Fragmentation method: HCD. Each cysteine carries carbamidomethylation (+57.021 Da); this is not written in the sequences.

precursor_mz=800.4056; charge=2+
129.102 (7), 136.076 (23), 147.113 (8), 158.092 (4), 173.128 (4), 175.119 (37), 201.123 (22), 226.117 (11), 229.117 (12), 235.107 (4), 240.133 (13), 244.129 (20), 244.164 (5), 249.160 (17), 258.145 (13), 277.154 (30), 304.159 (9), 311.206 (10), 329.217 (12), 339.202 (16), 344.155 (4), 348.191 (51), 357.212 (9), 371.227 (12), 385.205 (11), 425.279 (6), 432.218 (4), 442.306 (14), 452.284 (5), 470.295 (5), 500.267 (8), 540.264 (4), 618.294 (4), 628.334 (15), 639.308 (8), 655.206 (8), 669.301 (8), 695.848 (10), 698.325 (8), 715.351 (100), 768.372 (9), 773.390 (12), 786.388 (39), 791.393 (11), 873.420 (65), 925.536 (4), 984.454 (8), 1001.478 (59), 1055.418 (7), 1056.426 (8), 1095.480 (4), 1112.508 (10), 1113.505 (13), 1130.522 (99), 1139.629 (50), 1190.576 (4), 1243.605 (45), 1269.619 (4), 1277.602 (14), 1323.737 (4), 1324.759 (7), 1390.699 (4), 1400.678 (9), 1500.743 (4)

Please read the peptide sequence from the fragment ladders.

The precursor, m/z 800.4056 with charge state 2+, has neutral mass 1598.797 Da.

y ladder as read from the C-terminus, with water plus a proton (19.018) as the base:
y1 175.119: +156.101 = R
y2 304.159: +129.040 = E
y3 432.218: +128.059 = Q
y4 618.294: +186.076 = W
y5 715.351: +97.057 = P
y6 786.388: +71.037 = A
y7 873.420: +87.032 = S
y8 1001.478: +128.058 = Q
y9 1130.522: +129.044 = E
y10 1243.605: +113.083 = L/I
y(n) 1500.743: +257.138 = a gap that could be E + K, or R + T
From the final y ion to the full peptide (MH+): 99.06 = V

In the b series, reading runs from the N-terminus and begins at a proton (1.007):
b(n) 244.129: +243.122 = a gap that could be D + K, or R + S
b(n) 357.212: +113.083 = L/I
b(n) 470.295: +113.083 = L/I

b 244.129 plus y 1500.743 differs from the neutral mass plus two protons by 144.06 = a gap that could be G + S

What the steps support is V[144.06 Da]LLEQSAPWQER; they leave the rest open. Each L may be isoleucine.

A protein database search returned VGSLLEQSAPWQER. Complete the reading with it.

- GS: calculated 144.053, observed 144.06
The peptide's calculated mass is 1598.805 Da.

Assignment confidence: fairly high
Explained peaks: 129.102 a2; 158.092 y1-NH3; 173.128 internal-SL-CO; 175.119 y1; 201.123 internal-SL; 226.117 b3-H2O; 240.133 internal-GSL-H2O; 244.129 b3; 258.145 internal-GSL; 304.159 y2; 329.217 a4; 339.202 b4-H2O; 357.212 b4; 371.227 internal-GSLL; 432.218 y3; 452.284 b5-H2O; 470.295 b5; 618.294 y4; 698.325 y5-NH3; 715.351 y5; 768.372 y6-H2O; 786.388 y6; 873.420 y7; 984.454 y8-NH3; 1001.478 y8; 1112.508 y9-H2O; 1113.505 y9-H2O iso1; 1130.522 y9; 1243.605 y10; 1500.743 y13